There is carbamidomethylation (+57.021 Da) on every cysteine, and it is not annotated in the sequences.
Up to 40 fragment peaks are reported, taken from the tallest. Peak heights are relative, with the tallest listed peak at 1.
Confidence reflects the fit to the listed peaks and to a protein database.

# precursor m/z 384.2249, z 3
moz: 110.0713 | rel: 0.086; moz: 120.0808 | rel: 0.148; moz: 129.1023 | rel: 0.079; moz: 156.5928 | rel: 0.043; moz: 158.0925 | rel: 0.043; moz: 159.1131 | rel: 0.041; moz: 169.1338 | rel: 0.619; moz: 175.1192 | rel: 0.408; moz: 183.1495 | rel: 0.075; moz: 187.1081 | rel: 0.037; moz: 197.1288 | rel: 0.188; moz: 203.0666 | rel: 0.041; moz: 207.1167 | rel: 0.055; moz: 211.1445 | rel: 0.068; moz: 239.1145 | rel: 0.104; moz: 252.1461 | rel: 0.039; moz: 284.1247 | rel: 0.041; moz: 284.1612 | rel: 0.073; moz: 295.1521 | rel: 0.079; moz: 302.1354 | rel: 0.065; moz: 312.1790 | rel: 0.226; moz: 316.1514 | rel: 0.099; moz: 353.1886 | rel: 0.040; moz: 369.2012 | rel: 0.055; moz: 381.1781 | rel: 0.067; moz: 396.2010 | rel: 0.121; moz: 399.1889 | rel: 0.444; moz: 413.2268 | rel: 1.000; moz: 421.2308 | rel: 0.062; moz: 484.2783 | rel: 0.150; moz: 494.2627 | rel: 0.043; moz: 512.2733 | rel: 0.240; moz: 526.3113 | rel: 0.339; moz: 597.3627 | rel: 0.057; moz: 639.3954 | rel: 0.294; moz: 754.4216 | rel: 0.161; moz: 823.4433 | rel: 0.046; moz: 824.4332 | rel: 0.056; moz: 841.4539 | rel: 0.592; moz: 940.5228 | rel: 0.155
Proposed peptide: LPVFNKSAFK
ID confidence: 60%
Neutral mass: 1149.653 Da
Fragment assignments:
120.0808 immonium F
129.1023 y1-H2O
183.1495 a2
211.1445 b2
421.2308 y7++
494.2627 b9-NH3++
823.4433 y7-H2O
824.4332 y7-NH3
841.4539 y7
940.5228 y8

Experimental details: The sample comes from Homo sapiens. The study asks which human proteins physically associate with Amuc_2172, a GCN5-related acetyltransferase from Akkermansia muciniphila that acts as a histone lactylation transferase. HEK293T cells expressing Flag-tagged Amuc_2172 or a control vector were subjected to anti-Flag immunoprecipitation, and the co-purified proteins were identified by LC-MS/MS. Experimental condition: strain: HEK293T; material: cells; genotype: overexpression of Flag-tagged Amuc_2172; treatment: bait: Flag-Amuc_2172; extract: anti-Flag immunoprecipitation. The enzyme used for digestion was trypsin. Peptides were fragmented with HCD and the spectra were recorded on Orbitrap Fusion Lumos.